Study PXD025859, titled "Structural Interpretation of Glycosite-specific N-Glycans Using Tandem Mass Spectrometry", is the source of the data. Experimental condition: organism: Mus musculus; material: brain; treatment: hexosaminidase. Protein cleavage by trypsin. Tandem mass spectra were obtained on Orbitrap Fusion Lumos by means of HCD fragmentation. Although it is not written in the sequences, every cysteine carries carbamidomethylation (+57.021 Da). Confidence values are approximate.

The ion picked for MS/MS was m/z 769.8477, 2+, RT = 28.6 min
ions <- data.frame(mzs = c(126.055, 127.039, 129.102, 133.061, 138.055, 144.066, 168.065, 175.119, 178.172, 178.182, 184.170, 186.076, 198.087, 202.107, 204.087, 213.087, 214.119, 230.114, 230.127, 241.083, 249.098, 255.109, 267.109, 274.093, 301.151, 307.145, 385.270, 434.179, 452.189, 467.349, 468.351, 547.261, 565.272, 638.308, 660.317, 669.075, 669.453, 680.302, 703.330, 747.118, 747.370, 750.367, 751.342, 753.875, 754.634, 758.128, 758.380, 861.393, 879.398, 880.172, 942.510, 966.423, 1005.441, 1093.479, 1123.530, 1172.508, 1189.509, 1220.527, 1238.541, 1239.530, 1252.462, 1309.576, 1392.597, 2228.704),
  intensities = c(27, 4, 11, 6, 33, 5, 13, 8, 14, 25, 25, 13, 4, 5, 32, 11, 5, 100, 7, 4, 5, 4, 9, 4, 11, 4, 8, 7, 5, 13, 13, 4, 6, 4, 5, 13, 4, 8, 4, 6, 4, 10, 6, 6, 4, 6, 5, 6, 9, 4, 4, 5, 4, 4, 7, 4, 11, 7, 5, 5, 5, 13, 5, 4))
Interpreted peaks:
  133.061 y1+
  213.087 y2-NH3+
  230.114 y2+
  249.098 b2-H2O+
  267.109 b2+
  301.151 y3+
  434.179 b4-H2O+
  452.189 b4+
  547.261 b5-H2O+
  565.272 b5+
  680.302 b6+
  751.342 b7+
  861.393 b8-H2O+
  879.398 b8+
  966.423 b9+
  1005.441 b10-H2O+
  1220.527 b12-H2O+
  1238.541 b12+
  1309.576 b13+
Match: EHANIDAQSGSQAPN
Posterior probability: 0.99
Formula: C61H95N21O26
Monoisotopic mass: 1537.6757 Da
Precursor error: +3.3 ppm
Explained intensity: 36%
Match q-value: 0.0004
Peptide ends: one end was not made by the enzyme